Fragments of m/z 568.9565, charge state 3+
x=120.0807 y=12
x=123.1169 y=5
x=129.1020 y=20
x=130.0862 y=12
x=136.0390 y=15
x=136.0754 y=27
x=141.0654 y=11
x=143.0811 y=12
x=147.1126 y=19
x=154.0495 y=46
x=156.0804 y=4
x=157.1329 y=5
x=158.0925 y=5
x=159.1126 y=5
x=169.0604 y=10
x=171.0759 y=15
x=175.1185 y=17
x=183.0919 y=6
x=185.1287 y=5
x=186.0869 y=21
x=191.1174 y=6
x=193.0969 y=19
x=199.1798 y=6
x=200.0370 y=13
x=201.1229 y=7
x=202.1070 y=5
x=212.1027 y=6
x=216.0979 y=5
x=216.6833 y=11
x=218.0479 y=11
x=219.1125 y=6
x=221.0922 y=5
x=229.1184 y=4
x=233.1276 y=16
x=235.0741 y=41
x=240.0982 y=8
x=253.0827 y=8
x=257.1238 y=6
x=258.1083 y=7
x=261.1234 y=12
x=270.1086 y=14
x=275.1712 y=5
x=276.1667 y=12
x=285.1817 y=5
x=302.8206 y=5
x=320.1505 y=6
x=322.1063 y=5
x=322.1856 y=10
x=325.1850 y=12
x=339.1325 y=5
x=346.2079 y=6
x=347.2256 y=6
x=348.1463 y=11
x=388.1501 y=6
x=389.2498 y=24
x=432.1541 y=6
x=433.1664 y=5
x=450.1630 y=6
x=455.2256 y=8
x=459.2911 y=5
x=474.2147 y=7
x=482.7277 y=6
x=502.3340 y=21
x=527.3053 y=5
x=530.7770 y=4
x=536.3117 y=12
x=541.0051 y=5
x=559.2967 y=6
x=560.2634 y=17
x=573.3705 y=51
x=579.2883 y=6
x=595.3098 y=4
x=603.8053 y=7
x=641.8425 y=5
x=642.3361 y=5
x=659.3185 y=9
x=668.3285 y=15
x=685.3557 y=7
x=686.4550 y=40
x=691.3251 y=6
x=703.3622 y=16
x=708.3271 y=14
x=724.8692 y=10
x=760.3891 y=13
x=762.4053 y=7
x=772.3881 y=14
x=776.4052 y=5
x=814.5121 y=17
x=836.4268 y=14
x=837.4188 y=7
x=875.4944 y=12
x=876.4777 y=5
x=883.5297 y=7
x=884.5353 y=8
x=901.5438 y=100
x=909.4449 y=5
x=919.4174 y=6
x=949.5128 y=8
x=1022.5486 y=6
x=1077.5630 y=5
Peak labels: 186.09: b2 | 175.12: y1 | 668.33: y10²⁺ | 708.33: y5 | 836.43: y6 | 760.39: y12²⁺ | 120.08: immonium F | 322.19: y2 | 724.87: y11²⁺ | 169.06: b2-NH3 | 659.32: y10-H2O²⁺ | 949.51: y7 | 240.10: b3-NH3 | 603.81: y9²⁺ | 257.12: b3 | 579.29: y4 | 1077.56: y8 | 158.09: a2 | 530.78: y8-NH3²⁺
Call: ANALEEQLKEQEFR
Assignment confidence: 99%
Other possibilities: n/a
Modifications: none | Chemical formula: C73H117N21O26 | Error: -0.1 ppm | Explained intensity: 17% | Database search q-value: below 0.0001 | Order not shown by the fragments: A1-N2, Q11-E12
Probably co-isolated: SM[Oxidation]SQLAILTR (2+), giving 235.07: b2 | 276.17: y2 | 322.11: b3 | 389.25: y3 | 450.16: b4 | 502.33: y4 | 573.37: y5 | 686.46: y6 | 814.51: y7 | 901.54: y8

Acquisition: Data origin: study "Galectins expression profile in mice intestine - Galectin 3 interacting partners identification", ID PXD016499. Source species: Mus musculus. The sample: strain: C57BL/6; material: jejunum enterocytes. Digestion enzyme: trypsin. Fragmentation type: HCD.